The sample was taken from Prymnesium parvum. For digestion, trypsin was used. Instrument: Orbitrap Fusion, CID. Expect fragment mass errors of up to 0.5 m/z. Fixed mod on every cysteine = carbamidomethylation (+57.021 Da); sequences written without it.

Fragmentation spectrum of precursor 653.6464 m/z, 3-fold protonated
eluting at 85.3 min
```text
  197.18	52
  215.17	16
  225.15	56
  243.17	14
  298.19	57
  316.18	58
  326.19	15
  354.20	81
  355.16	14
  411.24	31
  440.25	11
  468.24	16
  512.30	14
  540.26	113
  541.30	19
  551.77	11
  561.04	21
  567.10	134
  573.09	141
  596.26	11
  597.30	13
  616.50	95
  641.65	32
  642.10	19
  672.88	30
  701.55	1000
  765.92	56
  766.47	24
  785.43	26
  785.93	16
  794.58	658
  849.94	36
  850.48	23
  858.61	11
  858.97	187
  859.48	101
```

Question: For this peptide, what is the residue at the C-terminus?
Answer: The residue is lysine (K).

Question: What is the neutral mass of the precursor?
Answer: The m/z less the proton mass (1.00728), all multiplied by 3, is 1957.917 Da.

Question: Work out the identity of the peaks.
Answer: b2-H2O = 225.15, b3-H2O = 354.20, b3-H2O M+1 = 355.16, b5-H2O = 540.26, b5-H2O M+1 = 541.30, y15-H2O^3 = 567.10, y15^3 = 573.09, y10^2 = 616.50, y11^2 = 672.88, y12^2 = 701.55, y13^2 = 765.92, y14-H2O^2 = 785.43, y14^2 = 794.58, y15-H2O^2 = 849.94, y15^2 = 858.97

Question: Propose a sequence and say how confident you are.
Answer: EIEGEGLEELYQGVHEK, firm

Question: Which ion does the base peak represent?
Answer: The ion observed at m/z 701.55 is y12^2. It represents the last 12 residues (GLEELYQGVHEK), charge 2+.

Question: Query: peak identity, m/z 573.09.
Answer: What appears at m/z 573.09 is y15^3, namely the last 15 residues (EGEGLEELYQGVHEK), charge 3+.

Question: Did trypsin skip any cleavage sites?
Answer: Missed cleavages: none.

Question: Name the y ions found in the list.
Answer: y10, y11, y12, y13, y14 and y15.